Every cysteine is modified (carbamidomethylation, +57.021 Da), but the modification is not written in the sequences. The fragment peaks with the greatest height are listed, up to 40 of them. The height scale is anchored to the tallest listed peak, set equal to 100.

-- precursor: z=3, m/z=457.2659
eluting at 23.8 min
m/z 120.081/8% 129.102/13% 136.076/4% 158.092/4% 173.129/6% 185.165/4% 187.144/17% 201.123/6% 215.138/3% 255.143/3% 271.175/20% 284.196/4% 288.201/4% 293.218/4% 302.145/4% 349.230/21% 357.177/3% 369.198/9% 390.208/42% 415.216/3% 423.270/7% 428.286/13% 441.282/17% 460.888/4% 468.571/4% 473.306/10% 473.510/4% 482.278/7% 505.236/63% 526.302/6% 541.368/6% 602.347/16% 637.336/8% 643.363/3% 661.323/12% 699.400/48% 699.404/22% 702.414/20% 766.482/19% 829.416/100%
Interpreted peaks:
390.208,y4+
505.236,y5+ +D
661.323,y7+ +GV
829.416,y9+ +PA
415.216,y9++
201.123,b2+ +IS
541.368,b5+ +LKV
766.482,b8+ +PAG
526.302,b11++ +VDA
158.092,y1-NH3+
302.145,y3-NH3+
482.278,b10-NH3++
173.129,a2+
428.286,internal SLKV
ID: ISLKVPAGVDAGSR
Conf.: 0.99
Runners-up: nothing close
Modified residues: none
Formula: C59H104N18O19
Monoisotopic mass: 1368.7725 Da
Precursor mass error: +2.4 ppm
Explained intensity: 51%
Cleavages seen: 7 of 13
Source protein: Chloroplast DnaJ-like protein 1 (CDJ1, Q66YD3)
Location: 271-284

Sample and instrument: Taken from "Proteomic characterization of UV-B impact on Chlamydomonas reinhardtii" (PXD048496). Derived from Chlamydomonas reinhardtii. Recorded for this sample: material: cells, membrane-enriched pellet; treatment: UV-B; time: 16 h; medium: High Salt Medium. Peptides were produced with trypsin as the protease. Acquisition was done on Q Exactive HF.